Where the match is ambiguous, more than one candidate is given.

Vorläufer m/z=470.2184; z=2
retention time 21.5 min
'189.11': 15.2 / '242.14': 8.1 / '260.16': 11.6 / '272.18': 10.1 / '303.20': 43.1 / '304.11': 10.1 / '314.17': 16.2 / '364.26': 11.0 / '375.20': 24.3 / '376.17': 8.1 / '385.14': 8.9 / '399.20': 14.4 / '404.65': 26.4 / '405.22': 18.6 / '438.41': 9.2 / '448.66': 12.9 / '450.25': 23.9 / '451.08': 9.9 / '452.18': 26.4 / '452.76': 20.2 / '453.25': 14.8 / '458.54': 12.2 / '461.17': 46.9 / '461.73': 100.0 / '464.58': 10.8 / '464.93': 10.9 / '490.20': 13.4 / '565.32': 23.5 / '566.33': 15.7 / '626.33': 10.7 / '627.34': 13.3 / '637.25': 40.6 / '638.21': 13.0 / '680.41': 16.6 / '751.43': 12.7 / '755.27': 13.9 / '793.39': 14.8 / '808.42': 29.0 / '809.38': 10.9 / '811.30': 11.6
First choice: MGADDRFK
Confidence: high, 99%
Other possibilities: none
Modified residues: none
Chemical formula: C39H62N12O13S
Monoisotopic mass: 938.4280 Da
Precursor error: -6.1 ppm
Intensity explained: 35%
Cleavages seen: 6 of 7
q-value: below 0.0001
Protein's organism: Prymnesium parvum
Annotation:
  189.11 b2
  242.14 b3-H2O
  260.16 b3
  375.20 b4
  376.17 b4+i
  450.25 y3
  451.08 y3+i
  461.17 prec-H2O^2
  490.20 b5
  565.32 y4
  680.41 y5
  751.43 y6
  793.39 b7
  808.42 y7
  809.38 y7+i

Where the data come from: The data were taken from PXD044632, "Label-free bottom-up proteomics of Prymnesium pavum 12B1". Organism of origin: Prymnesium parvum. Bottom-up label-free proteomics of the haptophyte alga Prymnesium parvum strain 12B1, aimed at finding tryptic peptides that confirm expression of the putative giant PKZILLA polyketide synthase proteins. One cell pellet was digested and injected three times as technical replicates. Sample details: strain: 12B1; material: lyophilized cell pellet; extract: tryptic peptides (urea/SDS lysate). Digestion: trypsin. The spectra come from Orbitrap Fusion, and fragmentation was by CID. Fragments were measured at unit resolution, so match them within 0.5 m/z.